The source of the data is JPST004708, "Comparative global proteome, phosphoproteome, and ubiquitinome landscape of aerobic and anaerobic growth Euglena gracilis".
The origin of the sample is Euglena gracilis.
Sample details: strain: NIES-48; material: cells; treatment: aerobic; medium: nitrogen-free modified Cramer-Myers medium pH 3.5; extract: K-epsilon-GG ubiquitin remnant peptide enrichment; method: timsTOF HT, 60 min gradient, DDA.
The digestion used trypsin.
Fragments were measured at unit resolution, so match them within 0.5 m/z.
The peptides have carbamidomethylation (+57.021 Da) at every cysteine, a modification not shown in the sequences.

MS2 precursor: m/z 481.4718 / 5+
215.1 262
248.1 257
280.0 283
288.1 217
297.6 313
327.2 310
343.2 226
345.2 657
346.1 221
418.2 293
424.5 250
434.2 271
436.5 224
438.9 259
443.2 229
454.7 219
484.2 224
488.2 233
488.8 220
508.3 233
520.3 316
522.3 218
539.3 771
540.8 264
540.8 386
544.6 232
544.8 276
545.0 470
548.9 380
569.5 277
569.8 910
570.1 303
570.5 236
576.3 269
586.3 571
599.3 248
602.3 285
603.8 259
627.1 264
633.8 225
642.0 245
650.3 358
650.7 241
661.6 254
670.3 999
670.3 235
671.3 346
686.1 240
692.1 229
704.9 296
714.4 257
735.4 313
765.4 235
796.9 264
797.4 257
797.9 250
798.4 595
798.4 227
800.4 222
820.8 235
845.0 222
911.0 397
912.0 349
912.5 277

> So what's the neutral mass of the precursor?
2402.323 Da, i.e. (m/z − 1.00728) × 5.

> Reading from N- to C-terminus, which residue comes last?
That is arginine (R).

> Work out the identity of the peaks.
{"288.1": "y2 +LR", "345.2": "y3 +G", "539.3": "y5 +GH", "670.3": "y6 +M", "798.4": "y7 +K", "520.3": "y9²⁺ +KL", "704.9": "y12²⁺ +THM", "796.9": "y14²⁺ +AL", "911.0": "y16²⁺ +DI", "650.3": "y17³⁺ +K", "548.9": "b11²⁺", "327.2": "y3-H2O", "522.3": "y5-NH3"}

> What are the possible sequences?
1) GAVNIKDIALTHMKLKMGHGLR - 99%

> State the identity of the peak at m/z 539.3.
Peak m/z 539.3 -> y5: the last 5 residues (GHGLR), charge 1+.